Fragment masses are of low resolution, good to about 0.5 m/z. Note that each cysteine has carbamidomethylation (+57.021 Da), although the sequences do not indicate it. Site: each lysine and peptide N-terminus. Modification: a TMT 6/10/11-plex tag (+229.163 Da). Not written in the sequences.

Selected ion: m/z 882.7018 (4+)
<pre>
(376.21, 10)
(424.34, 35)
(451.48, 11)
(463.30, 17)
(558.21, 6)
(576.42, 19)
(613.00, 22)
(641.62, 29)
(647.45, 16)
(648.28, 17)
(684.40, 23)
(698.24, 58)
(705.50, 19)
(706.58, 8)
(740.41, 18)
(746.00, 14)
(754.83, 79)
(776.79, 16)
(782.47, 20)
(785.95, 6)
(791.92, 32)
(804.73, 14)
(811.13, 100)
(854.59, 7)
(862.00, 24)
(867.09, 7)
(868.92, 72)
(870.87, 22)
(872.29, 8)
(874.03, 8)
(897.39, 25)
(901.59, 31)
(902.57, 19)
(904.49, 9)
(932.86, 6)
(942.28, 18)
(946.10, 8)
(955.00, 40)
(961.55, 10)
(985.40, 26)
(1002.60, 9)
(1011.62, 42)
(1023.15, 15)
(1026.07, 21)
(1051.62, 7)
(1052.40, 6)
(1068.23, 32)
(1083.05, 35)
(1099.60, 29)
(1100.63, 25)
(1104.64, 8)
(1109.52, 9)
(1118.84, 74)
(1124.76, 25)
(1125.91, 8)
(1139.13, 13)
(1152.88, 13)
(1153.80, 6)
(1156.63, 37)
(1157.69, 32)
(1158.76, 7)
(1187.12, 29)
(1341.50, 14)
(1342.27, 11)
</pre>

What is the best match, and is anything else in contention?
CARDDFTEGILLDANENAHGPTPVELSK
ID confidence: confident
Next best: none close

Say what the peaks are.
376.21 is y1, 424.34 is b5^2+, 451.48 is y6^2+, 463.30 is y2, 558.21 is y3-H2O, 576.42 is y3, 613.00 is b8^2+, 647.45 is y10^2+, 698.24 is b10^2+, 705.50 is y4, 706.58 is y4 iso1, 754.83 is b11^2+, 811.13 is b12^2+, 868.92 is b13^2+, 897.39 is y15^2+, 901.59 is y6, 902.57 is y6 iso1, 932.86 is y24^3+, 1002.60 is y7, 1051.62 is b27^3+, 1099.60 is y8, 1152.88 is y20^2+, 1156.63 is y9, 1157.69 is y9 iso1, 1341.50 is y23^2+